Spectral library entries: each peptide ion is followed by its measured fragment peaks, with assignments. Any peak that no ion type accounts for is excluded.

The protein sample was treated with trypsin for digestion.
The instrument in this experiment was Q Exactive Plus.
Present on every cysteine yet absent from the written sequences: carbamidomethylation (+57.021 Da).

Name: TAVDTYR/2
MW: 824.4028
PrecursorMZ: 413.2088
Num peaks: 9
72.081 64 imm V
74.061 34 a(1)
136.076 83 imm Y
145.097 100 a(2)
173.092 66 b(2)
175.119 29 y(1)
439.229 36 y(3)
554.256 65 y(4)
653.325 86 y(5)
Probability: 95%

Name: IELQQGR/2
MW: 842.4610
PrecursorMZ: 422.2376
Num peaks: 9
86.097 100 imm L/I
102.055 2 imm E
175.119 4 y(1)
215.139 15 a(2)
243.133 12 b(2)
360.199 4 y(3)
488.258 8 y(4)
601.341 25 y(5)
730.383 10 y(6)
Probability: 99%